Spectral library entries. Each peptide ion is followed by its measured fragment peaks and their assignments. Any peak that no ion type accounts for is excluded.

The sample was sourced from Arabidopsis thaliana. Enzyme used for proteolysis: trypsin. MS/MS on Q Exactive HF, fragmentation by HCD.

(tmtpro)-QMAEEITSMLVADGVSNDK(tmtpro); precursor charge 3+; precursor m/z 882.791
Mz 102.055 Int 129 immonium E
Mz 104.053 Int 217 immonium M
Mz 213.160 Int 45 int LV
Mz 259.092 Int 93 int EE
Mz 305.214 Int 136 whole tag
Mz 433.273 Int 122 b1
Mz 451.319 Int 424 y1
Mz 564.313 Int 151 b2
Mz 566.347 Int 166 y2
Mz 635.350 Int 239 b3
Mz 680.389 Int 188 y3
Mz 750.395 Int 45 y4-NH3
Mz 764.392 Int 333 b4
Mz 767.420 Int 514 y4
Mz 866.491 Int 60 y5
Mz 893.434 Int 1000 b5
Mz 923.510 Int 185 y6
Mz 1006.518 Int 232 b6
Mz 1038.537 Int 132 y7
Mz 1107.566 Int 75 b7
Mz 1109.574 Int 146 y8
Mz 1176.587 Int 222 b8-H2O
Mz 1194.598 Int 70 b8
Mz 1307.626 Int 65 b9-H2O
Match probability: 99%

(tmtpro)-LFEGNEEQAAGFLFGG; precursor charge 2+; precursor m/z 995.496
Mz 101.071 Int 216 immonium Q
Mz 102.055 Int 194 immonium E
Mz 120.081 Int 1000 immonium F
Mz 177.102 Int 114 int GF-CO
Mz 200.103 Int 113 int QA
Mz 205.097 Int 212 int GF
Mz 233.165 Int 282 int FL-CO
Mz 240.098 Int 129 int EQ-H2O
Mz 258.109 Int 121 int EQ
Mz 259.093 Int 94 int EE
Mz 261.159 Int 176 int FL
Mz 280.130 Int 206 y3
Mz 301.114 Int 102 int EGN
Mz 305.215 Int 93 whole tag
Mz 318.182 Int 123 int GFL
Mz 390.304 Int 106 a1
Mz 418.298 Int 573 b1
Mz 565.366 Int 410 b2
Mz 694.408 Int 631 b3
Mz 751.430 Int 251 b4
Mz 865.471 Int 487 b5
Mz 1123.558 Int 400 b7
Mz 1251.617 Int 185 b8
Match probability: 99%

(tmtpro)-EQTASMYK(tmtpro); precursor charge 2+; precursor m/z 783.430
Mz 305.214 Int 506 whole tag
Mz 406.262 Int 280 a1
Mz 434.257 Int 1000 b1
Mz 451.320 Int 914 y1
Mz 534.321 Int 118 a2
Mz 562.316 Int 533 b2
Mz 614.383 Int 708 y2
Mz 635.368 Int 145 a3
Mz 663.363 Int 552 b3
Mz 706.406 Int 149 a4
Mz 716.391 Int 112 b4-H2O
Mz 734.400 Int 613 b4
Mz 745.424 Int 390 y3
Mz 803.422 Int 181 b5-H2O
Mz 821.432 Int 716 b5
Mz 832.456 Int 579 y4
Mz 903.494 Int 334 y5
Mz 924.477 Int 137 a6
Mz 934.462 Int 257 b6-H2O
Mz 952.473 Int 442 b6
Mz 1004.540 Int 257 y6
Mz 1087.542 Int 116 a7
Mz 1115.538 Int 337 b7
Mz 1132.598 Int 185 y7
Match probability: 99%